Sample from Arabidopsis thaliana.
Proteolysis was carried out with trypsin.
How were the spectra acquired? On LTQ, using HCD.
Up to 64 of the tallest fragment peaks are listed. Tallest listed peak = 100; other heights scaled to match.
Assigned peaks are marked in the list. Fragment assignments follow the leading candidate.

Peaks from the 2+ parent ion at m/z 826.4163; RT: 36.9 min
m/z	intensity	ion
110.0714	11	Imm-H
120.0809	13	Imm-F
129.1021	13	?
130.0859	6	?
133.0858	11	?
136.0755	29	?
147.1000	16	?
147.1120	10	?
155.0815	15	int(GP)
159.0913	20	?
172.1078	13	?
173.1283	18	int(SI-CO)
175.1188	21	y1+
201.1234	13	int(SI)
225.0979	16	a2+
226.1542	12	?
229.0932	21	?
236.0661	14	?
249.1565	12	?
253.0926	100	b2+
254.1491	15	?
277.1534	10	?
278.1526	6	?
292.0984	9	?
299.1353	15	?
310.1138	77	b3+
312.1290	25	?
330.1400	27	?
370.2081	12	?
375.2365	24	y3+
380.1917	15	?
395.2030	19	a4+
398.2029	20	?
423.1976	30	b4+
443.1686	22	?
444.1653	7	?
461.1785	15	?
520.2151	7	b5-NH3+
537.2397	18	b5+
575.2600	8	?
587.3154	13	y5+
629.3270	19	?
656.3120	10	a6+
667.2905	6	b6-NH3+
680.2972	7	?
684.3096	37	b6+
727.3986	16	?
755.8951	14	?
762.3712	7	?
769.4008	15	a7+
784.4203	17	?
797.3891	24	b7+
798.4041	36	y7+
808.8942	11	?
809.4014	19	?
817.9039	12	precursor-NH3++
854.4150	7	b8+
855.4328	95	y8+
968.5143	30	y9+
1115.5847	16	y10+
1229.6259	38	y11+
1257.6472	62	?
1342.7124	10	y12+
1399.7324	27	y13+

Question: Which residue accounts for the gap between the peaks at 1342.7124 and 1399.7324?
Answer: The gap amounts to 57.0200; the matching residue is glycine (G) at residue mass 57.0215.

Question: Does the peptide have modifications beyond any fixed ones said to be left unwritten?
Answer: Modifications to report: none.

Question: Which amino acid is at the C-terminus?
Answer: Residue: arginine (R).

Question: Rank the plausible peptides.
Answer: DHGINFIGPNPDSIR
Confidence: 99%
Not ruled out: -